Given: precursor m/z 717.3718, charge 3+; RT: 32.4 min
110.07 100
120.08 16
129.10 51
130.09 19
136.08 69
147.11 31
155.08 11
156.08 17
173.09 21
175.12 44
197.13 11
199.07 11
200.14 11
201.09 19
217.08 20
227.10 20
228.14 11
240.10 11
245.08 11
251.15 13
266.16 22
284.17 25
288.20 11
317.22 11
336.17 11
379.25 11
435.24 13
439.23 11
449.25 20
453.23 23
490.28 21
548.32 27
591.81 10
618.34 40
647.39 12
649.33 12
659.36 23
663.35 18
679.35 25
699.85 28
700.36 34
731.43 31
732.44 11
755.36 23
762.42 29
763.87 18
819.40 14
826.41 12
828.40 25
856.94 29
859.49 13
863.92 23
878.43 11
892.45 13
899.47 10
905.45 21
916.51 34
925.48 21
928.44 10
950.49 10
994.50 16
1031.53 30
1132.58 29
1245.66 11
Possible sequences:
- KIHNAN(deam)PELTDGQIQAMLR: low
- KIHN(deam)ANPELTDGQIQAMLR: low
These differ only in where the modification sits.
From protein: Acetyl-CoA carboxylase 1 (ACACA, Q13085) | Position in protein: 2231-2249 | Neutral mass: 2149.094 Da
Ion assignments for the leading candidate: 110.07 immonium H | 175.12 y1 | 288.20 y2 | 379.25 b3 | 453.23 b8^2+ | 490.28 y4 | 618.34 y5 | 679.35 b6 | 731.43 y6 | 859.49 y7 | 899.47 y8-17 | 905.45 b8 | 916.51 y8 | 1031.53 y9 | 1132.58 y10 | 1245.66 y11

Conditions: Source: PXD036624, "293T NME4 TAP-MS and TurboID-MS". This one is from Homo sapiens. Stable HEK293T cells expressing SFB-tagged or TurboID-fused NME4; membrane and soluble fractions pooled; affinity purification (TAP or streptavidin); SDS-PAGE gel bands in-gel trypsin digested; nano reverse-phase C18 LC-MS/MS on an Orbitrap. The sample: strain: HEK293T; material: cells; treatment: bait: NME4. Proteins were subjected to digestion with trypsin. Acquisition details: instrument Q Exactive HF, fragmentation HCD.